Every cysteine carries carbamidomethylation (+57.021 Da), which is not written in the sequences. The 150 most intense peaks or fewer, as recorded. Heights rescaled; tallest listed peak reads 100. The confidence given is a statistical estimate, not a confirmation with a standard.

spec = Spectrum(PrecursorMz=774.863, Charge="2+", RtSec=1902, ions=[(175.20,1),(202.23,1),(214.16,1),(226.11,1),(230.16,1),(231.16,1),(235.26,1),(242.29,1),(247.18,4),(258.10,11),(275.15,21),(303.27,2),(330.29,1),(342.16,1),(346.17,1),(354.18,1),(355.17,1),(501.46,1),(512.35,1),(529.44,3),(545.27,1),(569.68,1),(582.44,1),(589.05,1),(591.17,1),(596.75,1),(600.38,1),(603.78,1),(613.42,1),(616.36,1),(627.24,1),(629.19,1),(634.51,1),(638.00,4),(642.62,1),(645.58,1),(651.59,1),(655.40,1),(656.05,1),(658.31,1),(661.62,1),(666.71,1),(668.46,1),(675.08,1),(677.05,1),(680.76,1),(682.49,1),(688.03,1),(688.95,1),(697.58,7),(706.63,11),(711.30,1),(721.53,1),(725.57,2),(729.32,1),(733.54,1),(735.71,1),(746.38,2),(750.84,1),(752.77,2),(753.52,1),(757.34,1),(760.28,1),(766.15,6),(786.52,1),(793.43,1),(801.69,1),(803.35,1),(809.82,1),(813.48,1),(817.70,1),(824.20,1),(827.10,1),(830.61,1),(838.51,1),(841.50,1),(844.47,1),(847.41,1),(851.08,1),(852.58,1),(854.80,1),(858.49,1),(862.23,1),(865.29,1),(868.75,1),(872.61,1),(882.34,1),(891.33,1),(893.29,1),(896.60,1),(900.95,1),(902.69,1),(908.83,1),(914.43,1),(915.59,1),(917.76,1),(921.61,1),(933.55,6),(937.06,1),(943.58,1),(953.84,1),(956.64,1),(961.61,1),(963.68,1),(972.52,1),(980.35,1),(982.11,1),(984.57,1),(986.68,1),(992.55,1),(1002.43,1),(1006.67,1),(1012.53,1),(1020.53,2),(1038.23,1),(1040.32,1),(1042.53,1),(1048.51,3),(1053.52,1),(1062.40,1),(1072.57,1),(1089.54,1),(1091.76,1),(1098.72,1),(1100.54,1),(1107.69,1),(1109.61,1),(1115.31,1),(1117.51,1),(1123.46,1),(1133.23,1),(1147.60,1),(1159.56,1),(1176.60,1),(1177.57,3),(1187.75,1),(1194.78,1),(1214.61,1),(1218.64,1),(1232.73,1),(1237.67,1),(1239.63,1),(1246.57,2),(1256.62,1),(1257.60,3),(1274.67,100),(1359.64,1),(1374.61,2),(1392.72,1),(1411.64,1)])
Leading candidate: HHPEDFQEPEKR
Confidence in the match: high
Lower-ranked matches: none found
Calculated monoisotopic mass: 1547.7117 Da; Intensity explained: 72%; Bonds covered: 7 of 11; Species: Pogona vitticeps
Peak identities:
247.18  a2
258.10  b2-NH3
275.15  b2
303.27  y2
529.44  y4
638.00  y10^2+
697.58  y11-H2O^2+
706.63  y11^2+
766.15  prec-H2O^2+
933.55  y7
1048.51  y8
1177.57  y9
1257.60  y10-NH3
1274.67  y10

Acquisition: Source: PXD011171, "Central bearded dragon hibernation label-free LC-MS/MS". The origin of the sample is Pogona vitticeps. The study profiles transcriptome and proteome changes across the hibernation season in a reptile, the central bearded dragon. Brain, heart and skeletal muscle were taken from three male animals per time point; proteomics compared late hibernation with 2 months post-arousal using label-free quantification. For digestion, trypsin was used. Measured on Orbitrap Fusion Lumos. Low-resolution MS/MS; allow 0.5 m/z on fragment masses.